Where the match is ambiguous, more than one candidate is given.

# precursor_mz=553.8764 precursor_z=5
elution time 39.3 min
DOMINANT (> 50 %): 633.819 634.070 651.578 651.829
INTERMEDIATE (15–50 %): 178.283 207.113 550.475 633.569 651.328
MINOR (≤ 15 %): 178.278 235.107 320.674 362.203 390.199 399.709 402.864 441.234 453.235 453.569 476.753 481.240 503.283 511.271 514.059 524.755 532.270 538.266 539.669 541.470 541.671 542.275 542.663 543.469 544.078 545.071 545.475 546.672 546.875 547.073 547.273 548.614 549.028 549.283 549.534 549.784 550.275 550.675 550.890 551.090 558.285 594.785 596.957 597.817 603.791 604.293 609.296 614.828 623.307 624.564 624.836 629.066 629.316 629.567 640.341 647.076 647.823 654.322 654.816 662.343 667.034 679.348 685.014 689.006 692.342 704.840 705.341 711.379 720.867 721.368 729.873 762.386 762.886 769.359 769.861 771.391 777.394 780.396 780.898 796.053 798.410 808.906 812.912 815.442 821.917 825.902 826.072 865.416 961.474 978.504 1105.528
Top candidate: YADRPVYIHLETTTGSYSAHLNEK
Certainty: 99%
Modifications: none | Elemental formula: C123H185N33O40 | Monoisotopic mass: 2764.3457 Da | Error: -0.0 ppm | Source protein: Uncharacterized protein YojF (yojF, O31858) | Species: Bacillus subtilis | Precursor neutral mass: 2764.346 Da | Order taken from the database: Y1-A2, D3-Y7, N22-K24
Fragment ions: p-NH3^5 (550.475); a2 (207.113); y11^2+i (604.293); y11^2 (603.791); b13-H2O^2 (771.391); p-NH3^5+i (550.675); b12-H2O^2+i (721.368); y7 (798.410); b9^2 (558.285); y14^2+i (769.861); y5 (640.341); b11^2 (679.348); b12^2 (729.873); b2 (235.107); b12-H2O^2 (720.867); b8 (978.504); y5^2 (320.674); b11^3+i (453.569); y14^2 (769.359); y8^2 (481.240); y6 (711.379); y13^2+i (705.341); b14-H2O^2 (821.917); y7^2 (399.709); y10 (1105.528); b13^2+i (780.898); y11^3 (402.864); b13^2 (780.396); y9^2 (524.755); b11^3 (453.235); y15^2 (825.902); y13^2 (704.840); y4 (503.283); b10^2 (614.828); y11-H2O^2 (594.785); b9-H2O^2+i (549.784); y8 (961.474); p-H2O^5 (550.275); y3 (390.199); b9-H2O^2 (549.283); b7 (865.416)

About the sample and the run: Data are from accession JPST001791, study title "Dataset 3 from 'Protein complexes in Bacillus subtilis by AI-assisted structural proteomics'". This one is from Bacillus subtilis subsp. subtilis str. 168. In-cell crosslinking mass spectrometry with the cleavable crosslinker DSSO was used to map protein-protein interactions in Bacillus subtilis. For this dataset the soluble proteome of crosslinked cells was separated by protein size exclusion chromatography into pools, each digested, with crosslinked peptides enriched and fractionated by cation exchange and peptide size exclusion chromatography before LC-MS; results were used to validate AlphaFold-Multimer models. The protein sample was treated with trypsin for digestion. MS instrument: Orbitrap Fusion Lumos.